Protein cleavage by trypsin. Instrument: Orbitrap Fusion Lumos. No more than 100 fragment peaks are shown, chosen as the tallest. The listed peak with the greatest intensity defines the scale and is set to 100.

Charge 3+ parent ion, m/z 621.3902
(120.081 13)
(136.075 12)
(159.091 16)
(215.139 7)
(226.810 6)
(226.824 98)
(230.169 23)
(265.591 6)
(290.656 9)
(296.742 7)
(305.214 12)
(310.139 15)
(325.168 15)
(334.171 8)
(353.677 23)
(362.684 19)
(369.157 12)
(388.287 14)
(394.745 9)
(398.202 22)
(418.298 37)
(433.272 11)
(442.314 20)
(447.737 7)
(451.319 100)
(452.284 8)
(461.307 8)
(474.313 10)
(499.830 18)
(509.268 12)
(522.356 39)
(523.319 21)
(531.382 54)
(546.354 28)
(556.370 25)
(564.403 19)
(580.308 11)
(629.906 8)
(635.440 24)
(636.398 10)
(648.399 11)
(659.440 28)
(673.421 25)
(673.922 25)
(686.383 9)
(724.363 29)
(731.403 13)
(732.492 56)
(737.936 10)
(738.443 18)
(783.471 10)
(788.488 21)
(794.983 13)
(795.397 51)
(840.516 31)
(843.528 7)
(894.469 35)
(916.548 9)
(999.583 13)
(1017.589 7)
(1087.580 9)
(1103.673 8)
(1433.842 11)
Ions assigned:
m/z 451.319: y1
m/z 564.403: y2
m/z 635.440: y3
m/z 732.492: y4
m/z 433.272: b1
m/z 546.354: b2
m/z 659.440: b3
m/z 788.488: b4
m/z 916.548: b5
m/z 1017.589: b6
m/z 999.583: b6-H2O
m/z 305.214: intact tag
Peptide: (+304.21)-QLLEQTLPAIK(+304.21)
Confidence: firm
Mods: a TMTpro tag on the N-terminus and a TMTpro tag on K11 | Matched intensity: 26% | Bonds covered: 10 of 10 | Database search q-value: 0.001